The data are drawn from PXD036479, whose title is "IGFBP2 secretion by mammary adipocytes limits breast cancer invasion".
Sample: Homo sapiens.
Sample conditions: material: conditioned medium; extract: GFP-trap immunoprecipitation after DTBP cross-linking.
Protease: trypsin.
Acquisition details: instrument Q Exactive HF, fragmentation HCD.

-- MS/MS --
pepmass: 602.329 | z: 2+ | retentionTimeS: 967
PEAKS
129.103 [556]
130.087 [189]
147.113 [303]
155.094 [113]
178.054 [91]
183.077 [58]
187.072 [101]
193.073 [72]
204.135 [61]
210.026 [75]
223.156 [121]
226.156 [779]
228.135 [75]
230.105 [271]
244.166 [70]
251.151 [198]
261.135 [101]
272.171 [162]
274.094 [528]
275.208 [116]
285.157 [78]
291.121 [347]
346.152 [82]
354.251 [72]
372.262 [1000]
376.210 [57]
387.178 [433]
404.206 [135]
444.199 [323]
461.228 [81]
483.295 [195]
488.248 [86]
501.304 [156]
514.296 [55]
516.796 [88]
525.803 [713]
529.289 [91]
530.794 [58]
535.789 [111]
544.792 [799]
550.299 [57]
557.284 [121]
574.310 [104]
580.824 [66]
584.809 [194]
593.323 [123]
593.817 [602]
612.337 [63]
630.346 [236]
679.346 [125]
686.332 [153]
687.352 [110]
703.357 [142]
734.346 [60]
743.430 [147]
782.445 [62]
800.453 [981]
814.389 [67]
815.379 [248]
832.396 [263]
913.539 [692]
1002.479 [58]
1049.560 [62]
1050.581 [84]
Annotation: no assignments
Ranked matches: no confident match
Observed mass: 1202.643 Da